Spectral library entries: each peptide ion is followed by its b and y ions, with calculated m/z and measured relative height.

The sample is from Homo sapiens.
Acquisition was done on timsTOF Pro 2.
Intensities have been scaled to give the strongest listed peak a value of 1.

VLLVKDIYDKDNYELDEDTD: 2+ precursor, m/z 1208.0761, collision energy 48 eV
326.244 ... 0.674 b3+
479.162 ... 0.256 y4+
707.273 ... 1.000 y6+
781.518 ... 0.279 b7+
836.316 ... 0.512 y7+
944.582 ... 0.256 b8+
1059.609 ... 0.233 b9+
1187.703 ... 0.233 b10+
1356.544 ... 0.233 y11+
1579.837 ... 0.233 b13+

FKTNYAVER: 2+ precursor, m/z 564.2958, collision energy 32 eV
276.171 ... 0.279 b2+
304.162 ... 0.149 y2+
377.218 ... 0.053 b3+
403.230 ... 0.134 y3+
474.267 ... 0.344 y4+
491.261 ... 0.347 b4+
637.330 ... 0.099 y5+
654.325 ... 0.084 b5+
751.373 ... 0.347 y6+
852.421 ... 1.000 y7+
980.516 ... 0.038 y8+

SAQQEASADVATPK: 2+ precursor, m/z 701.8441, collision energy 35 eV
244.166 ... 0.653 y2+
287.135 ... 0.133 b3+
345.213 ... 0.547 y3+
415.194 ... 0.320 b4+
416.250 ... 0.333 y4+
515.319 ... 0.320 y5+
544.236 ... 0.173 b5+
615.273 ... 0.533 b6+
630.346 ... 0.573 y6+
701.383 ... 1.000 y7+
702.305 ... 0.147 b7+
788.415 ... 0.693 y8+
859.452 ... 0.907 y9+
888.369 ... 0.320 b9+
987.438 ... 0.173 b10+
988.495 ... 0.626 y10+
1116.553 ... 0.760 y11+